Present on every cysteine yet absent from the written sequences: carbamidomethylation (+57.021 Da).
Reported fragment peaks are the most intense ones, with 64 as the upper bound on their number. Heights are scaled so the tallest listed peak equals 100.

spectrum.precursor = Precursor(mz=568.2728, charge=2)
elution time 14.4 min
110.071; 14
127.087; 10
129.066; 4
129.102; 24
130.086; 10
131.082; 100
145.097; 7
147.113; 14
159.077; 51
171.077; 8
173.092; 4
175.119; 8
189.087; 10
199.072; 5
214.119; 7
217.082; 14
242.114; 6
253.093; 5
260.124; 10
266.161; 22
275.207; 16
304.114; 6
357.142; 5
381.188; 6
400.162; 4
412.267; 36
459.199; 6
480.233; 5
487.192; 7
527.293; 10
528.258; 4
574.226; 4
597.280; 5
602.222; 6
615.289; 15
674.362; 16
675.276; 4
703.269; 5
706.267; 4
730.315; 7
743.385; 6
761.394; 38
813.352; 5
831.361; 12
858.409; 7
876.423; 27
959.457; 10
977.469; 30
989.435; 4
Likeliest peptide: SATDSFDHKK
Estimated confidence: 99%
Also possible: none
Theoretical neutral mass: 1134.5306 Da; Precursor error: +0.4 ppm; Bond coverage: 8 of 9; Protein match: Parvalbumin alpha (PVALB, P20472); Residues: 20-29; Organism: Homo sapiens; Observed mass: 1134.531 Da; Residues the ladder does not order: S1-A2
Explained peaks:
110.071; 14 imm H
127.087; 10 none
129.066; 4 none
129.102; 24 y1-H2O
130.086; 10 y1-NH3
131.082; 100 a2
145.097; 7 internal-AT-CO
147.113; 14 y1
159.077; 51 b2
171.077; 8 none
173.092; 4 internal-AT
175.119; 8 none
189.087; 10 internal-TD-CO
199.072; 5 internal-TD-H2O
214.119; 7 none
217.082; 14 internal-TD
242.114; 6 b3-H2O
253.093; 5 internal-DH
260.124; 10 b3
266.161; 22 internal-HK
275.207; 16 y2
304.114; 6 internal-TDS
357.142; 5 b4-H2O
381.188; 6 internal-DHK
400.162; 4 internal-FDH
412.267; 36 y3
459.199; 6 none
480.233; 5 y8-H2O^2
487.192; 7 internal-SFDH
527.293; 10 y4
528.258; 4 internal-FDHK
574.226; 4 none
597.280; 5 none
602.222; 6 none
615.289; 15 none
674.362; 16 y5
675.276; 4 none
703.269; 5 none
706.267; 4 b7-H2O
730.315; 7 none
743.385; 6 y6-H2O
761.394; 38 y6
813.352; 5 none
831.361; 12 none
858.409; 7 y7-H2O
876.423; 27 y7
959.457; 10 y8-H2O
977.469; 30 y8
989.435; 4 b9

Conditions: The sample was taken from Homo sapiens. Experimental condition: clinical group: histologically normal; time: adult; material: frontal cortex; extract: SDS-PAGE gel protein fractionation; method: gel fractionation, LTQ Orbitrap Elite; fraction: 24. For these spectra the fragmentation method was HCD.